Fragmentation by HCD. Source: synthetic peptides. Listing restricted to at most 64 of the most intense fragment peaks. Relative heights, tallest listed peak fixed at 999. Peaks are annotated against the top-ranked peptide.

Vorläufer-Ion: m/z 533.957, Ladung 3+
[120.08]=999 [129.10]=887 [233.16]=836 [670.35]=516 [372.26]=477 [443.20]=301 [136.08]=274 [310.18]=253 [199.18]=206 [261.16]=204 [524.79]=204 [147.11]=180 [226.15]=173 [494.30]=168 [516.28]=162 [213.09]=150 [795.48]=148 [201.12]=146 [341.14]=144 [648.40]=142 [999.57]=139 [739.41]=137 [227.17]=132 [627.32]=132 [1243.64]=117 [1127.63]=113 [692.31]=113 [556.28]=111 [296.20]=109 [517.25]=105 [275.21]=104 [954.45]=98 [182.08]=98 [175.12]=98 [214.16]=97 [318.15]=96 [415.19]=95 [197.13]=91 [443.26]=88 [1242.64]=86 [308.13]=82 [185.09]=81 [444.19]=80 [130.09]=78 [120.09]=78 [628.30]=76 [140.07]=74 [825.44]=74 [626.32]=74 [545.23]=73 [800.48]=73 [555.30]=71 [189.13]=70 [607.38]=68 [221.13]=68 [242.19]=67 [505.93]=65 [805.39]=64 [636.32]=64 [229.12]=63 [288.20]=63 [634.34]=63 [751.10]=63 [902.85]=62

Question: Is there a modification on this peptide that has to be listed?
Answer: Nope.

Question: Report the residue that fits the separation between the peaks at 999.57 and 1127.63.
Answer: The interval measures 128.06 and matches glutamine (Q), residue mass 128.06.

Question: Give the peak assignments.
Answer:
147.11,y1
275.21,y2
372.26,y3
648.40,y5
795.48,y6
999.57,y8
1127.63,y9
1242.64,y10
670.35,y11++
261.16,b2
805.39,b7
129.10,y1-H2O
130.09,y1-NH3
233.16,a2
185.09,int PD-CO
213.09,int PD
226.15,int PK
341.14,int PDQ
545.23,int PDQGF
692.31,int PDQGFF
120.08,imm(F)
136.08,imm(Y)
1243.64,y10 13C

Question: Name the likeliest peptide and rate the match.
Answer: FLPDQGFFLYPKK, 99%

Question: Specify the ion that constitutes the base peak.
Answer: The signal at m/z 120.08 corresponds to imm(F), namely the immonium ion of phenylalanine.

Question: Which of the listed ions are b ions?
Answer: b2 and b7.